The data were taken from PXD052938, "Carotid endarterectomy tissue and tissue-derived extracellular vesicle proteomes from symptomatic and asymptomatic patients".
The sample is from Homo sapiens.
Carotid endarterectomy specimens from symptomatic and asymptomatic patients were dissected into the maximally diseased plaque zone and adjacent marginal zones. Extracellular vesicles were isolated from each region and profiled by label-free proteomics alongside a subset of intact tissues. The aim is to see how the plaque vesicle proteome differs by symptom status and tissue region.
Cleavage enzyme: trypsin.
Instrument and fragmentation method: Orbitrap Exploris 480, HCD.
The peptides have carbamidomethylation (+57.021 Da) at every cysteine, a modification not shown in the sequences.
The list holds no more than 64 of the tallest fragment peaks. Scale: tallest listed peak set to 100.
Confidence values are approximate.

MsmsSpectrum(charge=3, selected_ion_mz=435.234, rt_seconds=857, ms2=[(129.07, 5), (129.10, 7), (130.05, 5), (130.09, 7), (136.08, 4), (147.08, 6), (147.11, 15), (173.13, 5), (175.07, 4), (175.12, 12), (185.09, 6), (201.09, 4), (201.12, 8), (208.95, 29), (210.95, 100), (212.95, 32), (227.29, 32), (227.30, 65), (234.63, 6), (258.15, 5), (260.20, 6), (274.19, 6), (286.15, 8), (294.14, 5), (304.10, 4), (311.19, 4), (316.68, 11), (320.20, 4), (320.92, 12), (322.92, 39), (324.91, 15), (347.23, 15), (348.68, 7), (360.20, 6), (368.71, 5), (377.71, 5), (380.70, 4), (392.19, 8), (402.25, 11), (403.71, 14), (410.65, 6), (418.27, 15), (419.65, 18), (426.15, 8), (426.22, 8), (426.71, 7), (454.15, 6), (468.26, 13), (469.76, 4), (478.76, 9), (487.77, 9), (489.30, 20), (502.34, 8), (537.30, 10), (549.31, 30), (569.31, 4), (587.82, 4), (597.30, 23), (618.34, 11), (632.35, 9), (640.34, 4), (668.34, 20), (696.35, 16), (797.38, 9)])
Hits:
#1 ETVREAEAASIK (prob. 0.99)
Formula: C54H94N16O21; Theoretical neutral mass: 1302.6779 Da; Share of listed intensity explained: 25%; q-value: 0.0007; Organism: Homo sapiens; Neutral mass: 1302.680 Da; Order not fixed by the main ion series: R4-A6
Assigned peaks:
129.10  y1-H2O
130.09  y1-NH3
147.11  y1
201.12  y4-NH3 2+
234.63  b4-H2O 2+
260.20  y2
347.23  y3
418.27  y4
468.26  b4-H2O
478.76  y9-H2O 2+
487.77  y9 2+
489.30  y5
537.30  y10 2+
587.82  y11 2+
597.30  b5-H2O
618.34  y6
668.34  b6-H2O
797.38  b7-H2O